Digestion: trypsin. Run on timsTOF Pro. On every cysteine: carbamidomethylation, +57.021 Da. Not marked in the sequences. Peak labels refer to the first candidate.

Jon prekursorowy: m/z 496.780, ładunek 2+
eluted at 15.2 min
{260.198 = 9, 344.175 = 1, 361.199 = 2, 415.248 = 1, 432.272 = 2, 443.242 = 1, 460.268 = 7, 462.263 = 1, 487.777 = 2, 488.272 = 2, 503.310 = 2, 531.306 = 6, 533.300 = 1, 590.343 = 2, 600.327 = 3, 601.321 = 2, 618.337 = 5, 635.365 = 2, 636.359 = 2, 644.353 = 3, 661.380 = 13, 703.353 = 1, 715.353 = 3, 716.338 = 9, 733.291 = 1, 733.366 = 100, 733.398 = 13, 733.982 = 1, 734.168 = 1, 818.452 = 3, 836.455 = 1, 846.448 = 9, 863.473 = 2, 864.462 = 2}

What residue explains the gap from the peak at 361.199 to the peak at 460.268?
The distance between the peaks is 99.069, which fits the residue mass of valine (V), 99.068.

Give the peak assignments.
260.198 is y2 +IK, 533.300 is y5 +ASD, 836.455 is y8 +GFV, 361.199 is b3 +RGF, 460.268 is b4 +V, 531.306 is b5 +A, 618.337 is b6 +S, 733.366 is b7 +D, 846.448 is b8 +I, 344.175 is b3-NH3, 443.242 is b4-NH3, 600.327 is b6-H2O, 715.353 is b7-H2O, 716.338 is b7-NH3, 432.272 is a4, 503.310 is a5, 590.343 is a6, 818.452 is a8, 487.777 is p-H2O^2+, 488.272 is p-NH3^2+

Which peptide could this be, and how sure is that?
RGFVASDIK (0.99)

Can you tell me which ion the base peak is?
The signal at m/z 733.366 is annotated b7: the first 7 residues (RGFVASD), charge 1+.

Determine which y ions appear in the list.
y2, y5 and y8.

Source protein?
Elongation factor 1-alpha (EDS130_LOCUS36439, A0A815LK59, Adineta ricciae), residues 322 to 330; it is shared, with other genes numbering 23.